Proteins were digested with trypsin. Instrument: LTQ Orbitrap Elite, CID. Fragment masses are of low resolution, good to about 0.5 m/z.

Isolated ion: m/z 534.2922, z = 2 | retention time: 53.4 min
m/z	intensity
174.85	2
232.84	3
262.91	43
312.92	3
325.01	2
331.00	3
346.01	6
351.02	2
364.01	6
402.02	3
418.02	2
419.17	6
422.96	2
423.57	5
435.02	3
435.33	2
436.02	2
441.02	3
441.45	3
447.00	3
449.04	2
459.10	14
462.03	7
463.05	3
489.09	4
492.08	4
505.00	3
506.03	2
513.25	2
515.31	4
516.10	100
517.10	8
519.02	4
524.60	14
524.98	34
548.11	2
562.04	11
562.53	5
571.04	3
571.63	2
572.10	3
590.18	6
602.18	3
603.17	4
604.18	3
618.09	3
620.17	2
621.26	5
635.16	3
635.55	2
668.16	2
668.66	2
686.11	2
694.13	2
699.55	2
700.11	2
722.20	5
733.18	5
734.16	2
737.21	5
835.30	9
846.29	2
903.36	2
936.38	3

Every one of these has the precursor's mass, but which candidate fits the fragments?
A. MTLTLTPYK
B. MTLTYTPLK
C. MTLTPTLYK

Result: C, MTLTPTLYK.

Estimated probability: 95%
Identified fragments: [(262.91, "y4++"), (621.26, "y5+"), (722.20, "y6+"), (835.30, "y7+"), (936.38, "y8+"), (232.84, "b2+"), (346.01, "b3+"), (447.00, "b4+"), (603.17, "y5-H2O+"), (903.36, "b8-H2O+"), (524.98, "precursor-H2O++")]